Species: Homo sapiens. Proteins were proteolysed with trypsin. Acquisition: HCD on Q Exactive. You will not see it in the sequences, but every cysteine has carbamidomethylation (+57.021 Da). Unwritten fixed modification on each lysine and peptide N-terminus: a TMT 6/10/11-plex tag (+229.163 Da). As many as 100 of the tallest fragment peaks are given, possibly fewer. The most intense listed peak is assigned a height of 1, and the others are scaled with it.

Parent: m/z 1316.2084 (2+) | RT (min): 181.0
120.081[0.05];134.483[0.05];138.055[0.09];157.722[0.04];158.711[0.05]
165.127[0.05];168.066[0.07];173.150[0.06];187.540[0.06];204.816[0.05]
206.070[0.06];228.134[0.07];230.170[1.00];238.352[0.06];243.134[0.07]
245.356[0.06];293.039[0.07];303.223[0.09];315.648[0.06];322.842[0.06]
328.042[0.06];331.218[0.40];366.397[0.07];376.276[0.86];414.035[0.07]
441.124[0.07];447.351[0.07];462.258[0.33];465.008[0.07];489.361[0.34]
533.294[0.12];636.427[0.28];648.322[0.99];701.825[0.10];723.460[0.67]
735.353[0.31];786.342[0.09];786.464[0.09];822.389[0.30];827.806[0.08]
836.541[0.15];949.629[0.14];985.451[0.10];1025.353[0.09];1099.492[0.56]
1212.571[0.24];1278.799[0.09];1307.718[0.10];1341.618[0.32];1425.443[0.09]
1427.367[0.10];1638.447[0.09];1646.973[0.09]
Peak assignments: y(1)+ at 376.276 | y(2)+ at 489.361 | y(3)+ at 636.427 | y(4)+ at 723.460 | y(5)+ at 836.541 | y(6)+ at 949.629 | y(12)+ at 1646.973 | b(1)+ at 331.218 | b(2)+ at 462.258 | b(3)+ at 533.294 | b(4)+ at 648.322 | b(5)+ at 735.353 | b(6)+ at 822.389 | b(7)+ at 985.451 | b(8)+ at 1099.492 | b(9)+ at 1212.571 | b(10)+ at 1341.618 | a(1)+ at 303.223 | internal NL at 228.134 | internal LE at 243.134 | immonium F at 120.081 | cleaved tag at 230.170
ID: TMADSSYNLEVQNILSFLK
Conf.: firm
Alternative assignments: none
Modified residues: only the fixed ones
Intensity explained: 77%
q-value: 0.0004
Protein: Fermitin family homolog 2 (FERMT2, Q96AC1)
Organism: Homo sapiens
Stretches of unproven order: V11-N13